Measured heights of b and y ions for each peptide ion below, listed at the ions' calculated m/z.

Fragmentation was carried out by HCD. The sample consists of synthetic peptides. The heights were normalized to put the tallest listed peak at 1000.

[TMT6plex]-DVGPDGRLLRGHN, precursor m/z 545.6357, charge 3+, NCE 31
133.061: 24 "y1"
345.197: 60 "b1"
444.266: 24 "b2"
461.770: 1000 "y8(2+)"
463.748: 36 "b7(2+)"
501.287: 60 "b3"
596.326: 12 "y5"
645.855: 36 "y12(2+)"
709.410: 12 "y6"
713.367: 381 "b5"

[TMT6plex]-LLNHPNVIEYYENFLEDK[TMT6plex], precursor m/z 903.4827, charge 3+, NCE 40
343.254: 130 "b1"
354.224: 210 "b4(2+)"
376.276: 730 "y1"
402.750: 40 "b5(2+)"
456.338: 180 "b2"
459.772: 1000 "b6(2+)"
491.303: 240 "y2"
509.306: 730 "b7(2+)"
565.848: 340 "b8(2+)"
570.381: 690 "b3"
620.345: 360 "y3"
630.369: 490 "b9(2+)"
707.440: 700 "b4"
711.901: 180 "b10(2+)"
733.429: 330 "y4"
857.954: 60 "b12(2+)"
880.498: 170 "y5"
918.536: 70 "b6"
994.541: 140 "y6"
1017.604: 50 "b7"
1123.583: 90 "y7"
1130.688: 50 "b8"
1259.731: 50 "b9"
1286.647: 80 "y8"
1449.710: 40 "y9"
1578.753: 30 "y10"

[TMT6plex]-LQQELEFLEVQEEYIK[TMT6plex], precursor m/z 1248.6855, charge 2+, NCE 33
343.254: 370 "b1"
376.276: 1000 "y1"
471.313: 380 "b2"
489.360: 370 "y2"
599.371: 240 "b3"
652.423: 440 "y3"
728.414: 490 "b4"
781.466: 260 "y4"
841.498: 350 "b5"
910.508: 220 "y5"
970.541: 520 "b6"
1038.567: 270 "y6"
1117.609: 310 "b7"
1137.635: 220 "y7"
1230.693: 260 "b8"
1266.678: 210 "y8"
1359.736: 210 "b9"
1379.762: 110 "y9"
1458.804: 120 "b10"
1526.830: 100 "y10"
1586.863: 30 "b11"
1655.873: 60 "y11"
1715.905: 20 "b12"
1768.957: 30 "y12"
1844.948: 10 "b13"

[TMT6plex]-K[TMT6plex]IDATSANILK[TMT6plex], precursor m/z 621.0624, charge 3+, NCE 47
294.218: 120 "b1(2+)"
350.760: 50 "b2(2+)"
376.276: 500 "y1"
408.273: 1000 "b3(2+)"
443.792: 140 "b4(2+)"
489.360: 420 "y2"
494.316: 210 "b5(2+)"
523.824: 160 "y8(2+)"
537.832: 240 "b6(2+)"
573.350: 130 "b7(2+)"
587.428: 120 "b1"
602.444: 90 "y3"
630.372: 130 "b8(2+)"
700.512: 20 "b2"
716.487: 50 "y4"
787.524: 40 "y5"
815.539: 120 "b3"
874.556: 20 "y6"
886.576: 30 "b4"
987.624: 30 "b5"
1046.641: 20 "y8"
1074.656: 30 "b6"
1145.693: 20 "b7"
1259.736: 40 "b8"

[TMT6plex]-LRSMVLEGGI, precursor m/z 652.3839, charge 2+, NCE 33
132.102: 190 "y1"
189.123: 180 "y2"
246.145: 110 "y3"
375.187: 60 "y4"
408.752: 130 "b5(2+)"
465.294: 250 "b6(2+)"
488.271: 50 "y5"
529.815: 1000 "b7(2+)"
558.326: 450 "b8(2+)"
586.387: 40 "b3"
586.837: 540 "b9(2+)"
587.340: 370 "y6"
717.428: 40 "b4"
816.496: 140 "b5"
929.580: 150 "b6"
1058.623: 170 "b7"
1115.644: 70 "b8"
1172.666: 70 "b9"

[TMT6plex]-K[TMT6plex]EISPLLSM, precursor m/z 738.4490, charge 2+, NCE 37
150.058: 60 "y1"
237.090: 100 "y2"
350.174: 10 "y3"
458.797: 340 "b4(2+)"
507.323: 160 "b5(2+)"
560.311: 30 "y5"
563.865: 1000 "b6(2+)"
587.428: 50 "b1"
620.407: 320 "b7(2+)"
663.924: 90 "b8(2+)"
716.471: 110 "b2"
829.555: 90 "b3"
916.587: 160 "b4"
1013.640: 10 "b5"
1126.724: 100 "b6"
1239.808: 20 "b7"

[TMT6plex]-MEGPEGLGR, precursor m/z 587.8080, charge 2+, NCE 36
175.119: 590 "y1"
232.140: 90 "y2"
345.224: 40 "y3"
361.211: 440 "b1"
402.246: 880 "y4"
490.253: 600 "b2"
531.289: 20 "y5"
547.275: 490 "b3"
628.341: 190 "y6"
644.328: 50 "b4"
685.363: 1000 "y7"
773.370: 600 "b5"
814.405: 490 "y8"
830.392: 980 "b6"
943.476: 340 "b7"
1000.497: 360 "b8"

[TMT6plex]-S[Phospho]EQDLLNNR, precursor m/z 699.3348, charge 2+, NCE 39
175.119: 520 "y1"
289.162: 180 "y2"
397.169: 130 "b1"
403.205: 190 "y3"
516.289: 180 "y4"
526.211: 10 "b2"
629.373: 1000 "y5"
654.270: 60 "b3"
744.400: 100 "y6"
769.297: 210 "b4"
872.458: 140 "y7"
882.381: 80 "b5"
995.465: 20 "b6"
1001.501: 90 "y8"
1109.508: 40 "b7"

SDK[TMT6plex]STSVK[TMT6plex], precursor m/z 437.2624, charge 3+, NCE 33
203.066: 210 "b2"
280.666: 120 "b3(2+)"
324.182: 20 "b4(2+)"
376.276: 840 "y1"
475.344: 450 "y2"
554.361: 100 "y6(2+)"
560.324: 380 "b3"
562.376: 1000 "y3"
647.356: 110 "b4"
663.424: 110 "y4"
748.404: 30 "b5"
750.456: 40 "y5"
835.436: 20 "b6"

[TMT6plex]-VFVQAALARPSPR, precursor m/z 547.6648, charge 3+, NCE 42
175.119: 500 "y1"
228.632: 50 "y4(2+)"
272.172: 190 "y2"
306.682: 40 "y5(2+)"
329.239: 560 "b1"
342.201: 30 "y6(2+)"
359.204: 60 "y3"
398.743: 40 "y7(2+)"
434.262: 60 "y8(2+)"
456.257: 850 "y4"
469.780: 80 "y9(2+)"
476.307: 1000 "b2"
533.809: 130 "y10(2+)"
575.375: 850 "b3"
583.344: 170 "y11(2+)"
593.369: 100 "b9(2+)"
612.358: 30 "y5"
656.878: 470 "y12(2+)"
683.395: 40 "y6"
685.411: 50 "b11(2+)"
703.434: 480 "b4"
733.938: 50 "b12(2+)"
774.471: 270 "b5"
796.479: 30 "y7"
845.508: 240 "b6"
867.516: 40 "y8"
938.553: 50 "y9"
958.592: 30 "b7"
1029.629: 20 "b8"
1066.612: 50 "y10"
1165.680: 30 "y11"
1312.748: 10 "y12"

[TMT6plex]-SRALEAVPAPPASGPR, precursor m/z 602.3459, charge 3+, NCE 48
175.119: 110 "y1"
237.155: 160 "b2(2+)"
272.172: 80 "y2"
272.674: 80 "b3(2+)"
292.661: 210 "y6(2+)"
317.202: 50 "b1"
329.193: 40 "y3"
329.216: 50 "b4(2+)"
341.188: 180 "y7(2+)"
393.737: 1000 "b5(2+)"
416.225: 180 "y4"
429.256: 360 "b6(2+)"
473.303: 70 "b2"
478.790: 150 "b7(2+)"
487.262: 210 "y5"
527.316: 410 "b8(2+)"
544.340: 40 "b3"
562.835: 60 "b9(2+)"
584.315: 580 "y6"
631.349: 20 "y13(2+)"
657.424: 40 "b4"
681.368: 310 "y7"
752.405: 90 "y8"
786.467: 340 "b5"
849.458: 220 "y9"
857.504: 180 "b6"
948.526: 10 "y10"
956.573: 40 "b7"
1019.563: 10 "y11"

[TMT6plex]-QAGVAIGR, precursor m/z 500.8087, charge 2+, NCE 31
175.119: 460 "y1"
232.140: 90 "y2"
358.229: 530 "b1"
416.262: 50 "y4"
429.266: 200 "b2"
486.287: 210 "b3"
572.352: 290 "y6"
585.356: 460 "b4"
643.389: 610 "y7"
656.393: 1000 "b5"
769.477: 440 "b6"
826.498: 320 "b7"

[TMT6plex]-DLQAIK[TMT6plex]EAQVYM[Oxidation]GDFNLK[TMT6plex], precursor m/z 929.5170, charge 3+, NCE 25
376.276: 333 "y1"
628.884: 333 "b7(2+)"
664.403: 333 "b8(2+)"
728.432: 667 "b9(2+)"
750.471: 333 "y4"
777.966: 1000 "b10(2+)"
859.498: 333 "b11(2+)"
922.520: 333 "y6"
1019.040: 333 "b14(2+)"